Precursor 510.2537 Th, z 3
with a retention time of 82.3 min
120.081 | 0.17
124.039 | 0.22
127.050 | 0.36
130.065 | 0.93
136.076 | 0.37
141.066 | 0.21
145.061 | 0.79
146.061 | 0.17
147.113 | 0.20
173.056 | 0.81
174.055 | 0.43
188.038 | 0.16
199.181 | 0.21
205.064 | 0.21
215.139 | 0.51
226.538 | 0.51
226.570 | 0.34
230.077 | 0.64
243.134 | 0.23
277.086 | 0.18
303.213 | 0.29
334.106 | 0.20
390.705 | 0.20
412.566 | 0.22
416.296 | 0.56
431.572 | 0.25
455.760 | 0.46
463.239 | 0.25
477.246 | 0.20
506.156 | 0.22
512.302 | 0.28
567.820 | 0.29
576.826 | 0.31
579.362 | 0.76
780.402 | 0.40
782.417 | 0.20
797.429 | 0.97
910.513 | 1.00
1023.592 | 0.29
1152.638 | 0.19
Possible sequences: {"DGGM(+15.99)EIIW(+31.99)YLRK": 0.90}
Formula: C68H105N17O21S
Calculated mass: 1527.7392 Da
Precursor mass error: +0.1 ppm
Explained intensity: 68%
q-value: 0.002
Source protein: ABC-type dipeptide transport system, periplasmic component (Ferpe_1837, H9UEE5)
Protein positions: 95-106
Observed mass: 1527.739 Da
What each peak is:
m/z 910.513: y_6
m/z 797.429: y_5
m/z 173.056: b_2
m/z 145.061: a_2
m/z 579.362: y_4
m/z 230.077: b_3
m/z 416.296: y_3
m/z 215.139: int. EI-CO
m/z 455.760: y_6²⁺
m/z 780.402: y_5-NH3
m/z 136.076: Imm-Y
m/z 576.826: y_8²⁺
m/z 567.820: y_8-H2O²⁺
m/z 303.213: y_2
m/z 1023.592: y_7
m/z 512.302: y_7²⁺
m/z 243.134: int. EI
m/z 506.156: b_5
m/z 205.064: int. GM(+15.99)
m/z 390.705: y_5-NH3²⁺
m/z 334.106: int. GM(+15.99)E
m/z 147.113: y_1
m/z 1152.638: y_8
m/z 277.086: int. M(+15.99)E

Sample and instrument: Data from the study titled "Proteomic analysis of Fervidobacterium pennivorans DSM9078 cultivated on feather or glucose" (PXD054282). Origin (species): Fervidobacterium pennivorans DSM 9078. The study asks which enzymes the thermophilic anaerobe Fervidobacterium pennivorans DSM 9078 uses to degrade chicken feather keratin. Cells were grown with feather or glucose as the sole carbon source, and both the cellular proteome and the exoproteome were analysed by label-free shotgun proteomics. Sample conditions: strain: DSM 9078; genome: CP003260. The protein sample was treated with trypsin for digestion. What were the spectra measured on? Orbitrap Exploris 480.